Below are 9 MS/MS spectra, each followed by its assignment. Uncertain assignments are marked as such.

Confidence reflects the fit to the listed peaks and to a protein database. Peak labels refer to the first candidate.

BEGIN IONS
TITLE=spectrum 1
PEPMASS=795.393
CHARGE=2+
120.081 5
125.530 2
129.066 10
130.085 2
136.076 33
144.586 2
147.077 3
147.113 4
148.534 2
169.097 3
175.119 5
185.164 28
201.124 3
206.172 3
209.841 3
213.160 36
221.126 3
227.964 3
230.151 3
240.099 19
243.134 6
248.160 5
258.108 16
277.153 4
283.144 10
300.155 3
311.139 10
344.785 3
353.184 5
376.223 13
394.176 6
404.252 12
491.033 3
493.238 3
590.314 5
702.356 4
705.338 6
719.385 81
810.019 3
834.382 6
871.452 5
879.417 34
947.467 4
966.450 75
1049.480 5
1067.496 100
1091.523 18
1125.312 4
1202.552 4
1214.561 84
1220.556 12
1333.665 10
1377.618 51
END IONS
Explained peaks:
1067.496 y9+
1214.561 y10+
719.385 y6+
966.450 y8+
1377.618 y11+
213.160 b2+
879.417 y7+
136.076 imm(Y)
185.164 a2+
376.223 b3+
311.139 internal YF
283.144 internal YF-CO
1049.480 y9-H2O+
175.119 y1+
120.081 imm(F)
277.153 internal LY
702.356 y6-NH3+
Top hit: VLYFTSC(cam)PGYNLR
How sure: 99%
Share of listed intensity explained: 74%
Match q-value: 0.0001
Protein match: Guanine nucleotide-binding protein-like 1 (LOC113508902, A0A7E5X570)

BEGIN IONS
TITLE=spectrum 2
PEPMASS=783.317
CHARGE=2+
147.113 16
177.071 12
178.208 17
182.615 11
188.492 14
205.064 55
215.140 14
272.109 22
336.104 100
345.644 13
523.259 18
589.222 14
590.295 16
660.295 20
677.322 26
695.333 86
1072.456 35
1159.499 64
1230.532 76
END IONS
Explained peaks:
336.104 b3+
1230.532 y12+
1159.499 y11+
205.064 b2+
1072.456 y10+
272.109 b3-CH4SO+
523.259 y5+
147.113 y1+
177.071 a2+
Top hit: M(ox)GMASGSFEESMSAK
How sure: 85%
Share of listed intensity explained: 63%
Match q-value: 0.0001
Protein match: Integrin beta (LOC113504609, A0A7E5WQ73)

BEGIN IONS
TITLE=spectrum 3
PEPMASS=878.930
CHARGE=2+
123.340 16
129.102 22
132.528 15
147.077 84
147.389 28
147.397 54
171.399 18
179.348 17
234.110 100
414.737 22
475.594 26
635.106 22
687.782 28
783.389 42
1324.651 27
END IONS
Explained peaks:
234.110 y2+
147.077 y1+
1324.651 b12+
Top hit: GDKPKPQVMEVDGAASQ
How sure: 60%

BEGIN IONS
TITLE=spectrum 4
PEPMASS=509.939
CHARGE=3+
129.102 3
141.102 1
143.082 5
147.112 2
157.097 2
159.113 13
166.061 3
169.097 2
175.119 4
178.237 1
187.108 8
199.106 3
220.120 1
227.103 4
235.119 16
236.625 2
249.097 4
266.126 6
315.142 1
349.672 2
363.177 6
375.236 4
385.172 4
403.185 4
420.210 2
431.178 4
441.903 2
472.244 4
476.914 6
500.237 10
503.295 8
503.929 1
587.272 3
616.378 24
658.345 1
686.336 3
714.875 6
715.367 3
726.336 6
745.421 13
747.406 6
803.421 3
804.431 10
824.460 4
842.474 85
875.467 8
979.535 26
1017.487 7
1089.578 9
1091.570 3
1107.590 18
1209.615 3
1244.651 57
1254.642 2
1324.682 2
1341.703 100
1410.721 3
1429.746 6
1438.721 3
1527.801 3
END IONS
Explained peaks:
1341.703 y11+
842.474 y7+
1244.651 y10+
979.535 y8+
616.378 y5+
1107.590 y9+
235.119 internal PH
745.421 y6+
159.113 a2+
500.237 internal PHQH
1089.578 y9-H2O+
503.295 y4+
187.108 b2+
266.126 internal HQ
363.177 internal PHQ
726.336 internal PHQHPE
476.914 y12+++
714.875 y12++
375.236 y3+
227.103 internal PE
824.460 y7-H2O+
175.119 y1+
403.185 internal HQH
1527.801 precursor+
686.336 b6+
199.106 internal PE-CO
1410.721 y12-H2O+
169.097 b2-H2O+
1324.682 y11-NH3+
658.345 a6+
Top hit: VSPHQHPELQSLR
How sure: 99%
Share of listed intensity explained: 82%
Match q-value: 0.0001

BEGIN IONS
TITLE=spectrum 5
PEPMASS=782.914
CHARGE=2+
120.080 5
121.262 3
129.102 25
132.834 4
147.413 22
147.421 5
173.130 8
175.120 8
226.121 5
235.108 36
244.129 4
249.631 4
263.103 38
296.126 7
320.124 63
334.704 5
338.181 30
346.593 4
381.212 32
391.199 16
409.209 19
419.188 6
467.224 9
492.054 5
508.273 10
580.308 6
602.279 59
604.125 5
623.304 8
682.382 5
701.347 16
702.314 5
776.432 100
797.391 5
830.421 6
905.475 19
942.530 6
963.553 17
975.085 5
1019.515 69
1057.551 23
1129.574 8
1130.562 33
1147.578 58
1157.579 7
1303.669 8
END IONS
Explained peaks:
602.279 y5+
381.212 a4+
129.102 y1-H2O+
1057.551 y9+
409.209 b4+
963.553 b9+
391.199 b4-H2O+
701.347 y6+
508.273 b5+
623.304 b6+
296.126 b3+
942.530 y8+
244.129 y2-NH3+
Top hit: (pyro)-QPSLVDIKVPDENK
How sure: 90%
Share of listed intensity explained: 29%
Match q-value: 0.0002
Protein match: protein-serine/threonine phosphatase (LOC113504717, A0A7E5WQA3)

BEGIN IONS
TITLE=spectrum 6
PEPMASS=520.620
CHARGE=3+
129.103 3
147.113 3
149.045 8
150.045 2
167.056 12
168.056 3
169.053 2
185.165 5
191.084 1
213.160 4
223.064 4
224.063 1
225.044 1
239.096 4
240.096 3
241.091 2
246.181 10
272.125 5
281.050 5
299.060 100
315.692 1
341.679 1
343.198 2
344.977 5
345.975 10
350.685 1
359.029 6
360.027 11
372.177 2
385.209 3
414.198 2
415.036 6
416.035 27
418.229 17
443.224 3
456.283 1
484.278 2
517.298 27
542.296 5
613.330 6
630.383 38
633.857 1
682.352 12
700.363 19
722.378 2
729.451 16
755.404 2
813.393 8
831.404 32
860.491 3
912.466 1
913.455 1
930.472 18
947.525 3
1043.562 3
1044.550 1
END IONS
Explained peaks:
630.383 y6+
831.404 b8+
517.298 y5+
700.363 b7+
930.472 b9+
418.229 y4+
729.451 y7+
682.352 b7-H2O+
246.181 y2+
813.393 b8-H2O+
613.330 b6+
272.125 internal VGD
542.296 b5+
185.165 internal VL-CO
213.160 internal VL
443.224 b4+
147.113 y1+
385.209 internal LVGD
1043.562 b10+
947.525 y9+
129.103 y1-H2O+
860.491 y8+
343.198 y3-H2O+
414.198 internal ANEV
341.679 b7-H2O++
912.466 b9-H2O+
350.685 b7++
315.692 y6++
Top hit: KANEVASMVLVGDVK
How sure: 99%
Share of listed intensity explained: 53%
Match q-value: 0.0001

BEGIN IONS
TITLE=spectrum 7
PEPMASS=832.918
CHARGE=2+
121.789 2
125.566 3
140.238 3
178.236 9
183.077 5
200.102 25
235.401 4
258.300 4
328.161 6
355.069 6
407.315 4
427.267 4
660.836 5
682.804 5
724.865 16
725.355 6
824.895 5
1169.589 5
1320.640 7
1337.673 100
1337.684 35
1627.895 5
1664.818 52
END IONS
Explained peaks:
1337.673 y12+
1664.818 precursor+
200.102 b2+
724.865 y13-NH3++
1320.640 y12-NH3+
328.161 b3+
1169.589 y10+
660.836 y12-NH3++
183.077 b2-NH3+
Top hit: AQQPAQQRPGPNNMK
How sure: 60%

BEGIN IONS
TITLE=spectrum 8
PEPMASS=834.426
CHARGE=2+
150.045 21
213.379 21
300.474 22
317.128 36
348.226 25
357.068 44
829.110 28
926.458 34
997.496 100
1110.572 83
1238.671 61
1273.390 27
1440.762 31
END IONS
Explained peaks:
997.496 y9+
1110.572 y10+
317.128 b3+
926.458 y8+
Top hit: AMNIQLATSEISSFR
How sure: 90%
Share of listed intensity explained: 47%
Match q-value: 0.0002
Protein match: THO complex subunit 4 isoform X1 (LOC113499040, A0A7E5W3G4)

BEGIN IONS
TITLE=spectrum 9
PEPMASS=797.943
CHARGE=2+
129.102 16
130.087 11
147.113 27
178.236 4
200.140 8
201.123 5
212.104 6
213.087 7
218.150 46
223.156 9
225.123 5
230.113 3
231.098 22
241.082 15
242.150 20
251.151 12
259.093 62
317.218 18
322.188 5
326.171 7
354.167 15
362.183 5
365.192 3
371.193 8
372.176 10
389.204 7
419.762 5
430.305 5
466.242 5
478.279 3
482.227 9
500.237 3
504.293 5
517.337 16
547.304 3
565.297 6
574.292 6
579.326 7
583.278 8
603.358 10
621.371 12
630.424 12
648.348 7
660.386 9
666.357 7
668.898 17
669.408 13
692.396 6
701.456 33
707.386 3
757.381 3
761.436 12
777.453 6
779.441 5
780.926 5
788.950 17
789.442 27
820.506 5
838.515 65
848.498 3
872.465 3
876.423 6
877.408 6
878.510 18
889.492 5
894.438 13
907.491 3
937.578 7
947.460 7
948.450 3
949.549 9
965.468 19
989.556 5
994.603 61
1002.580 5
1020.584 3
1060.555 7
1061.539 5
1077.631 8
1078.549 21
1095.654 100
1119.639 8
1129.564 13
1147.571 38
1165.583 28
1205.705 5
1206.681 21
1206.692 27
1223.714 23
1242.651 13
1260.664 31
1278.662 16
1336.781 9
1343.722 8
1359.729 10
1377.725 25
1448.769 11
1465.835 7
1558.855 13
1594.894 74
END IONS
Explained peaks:
1095.654 y11+
838.515 y8+
259.093 b2+
994.603 y10+
218.150 y2+
1147.571 b11-H2O+
701.456 y7+
1260.664 b12-H2O+
1165.583 b11+
789.442 precursor-NH3++
147.113 y1+
1377.725 b13+
1223.714 y12+
231.098 a2+
1206.681 y12-NH3+
1078.549 b10+
242.150 internal LQ
965.468 b9+
317.218 y3+
788.950 precursor-H2O++
668.898 y13++
129.102 y1-H2O+
1278.662 b12+
517.337 y5+
354.167 b3-H2O+
241.082 b2-H2O+
894.438 b8+
630.424 y6+
1448.769 b14+
130.087 y1-NH3+
372.176 b3+
603.358 y12-H2O++
1359.729 b13-H2O+
1336.781 y13+
482.227 b4-H2O+
660.386 y13-NH3++
583.278 b5-H2O+
371.193 internal ELQ
1077.631 y11-H2O+
200.140 y2-H2O+
947.460 b9-H2O+
1465.835 y14+
937.578 y9+
1060.555 b10-H2O+
574.292 b11-H2O++
876.423 b8-H2O+
877.408 b8-NH3+
212.104 internal QT-H2O
430.305 y4+
1205.705 y12-H2O+
419.762 y8++
201.123 y2-NH3+
1061.539 b10-NH3+
322.188 internal HAL
820.506 y8-H2O+
230.113 internal QT
757.381 b7+
948.450 b9-NH3+
500.237 b4+
365.192 internal GVHA
Top hit: EELQTGVHALSIVAK
How sure: 99%
Share of listed intensity explained: 74%
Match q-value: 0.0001
Protein match: BolA-like protein DDB_G0274169 (LOC113500454, A0A7E5W9B6)

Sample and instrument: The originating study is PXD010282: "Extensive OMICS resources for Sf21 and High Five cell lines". Species listed for the study: Spodoptera frugiperda and Trichoplusia ni. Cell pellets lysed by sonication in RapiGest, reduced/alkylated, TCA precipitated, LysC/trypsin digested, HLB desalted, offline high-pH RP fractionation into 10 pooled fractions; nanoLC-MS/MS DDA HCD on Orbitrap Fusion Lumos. The digest was prepared with trypsin. Where isotope peaks gave a fragment's charge, it was converted to its singly charged m/z.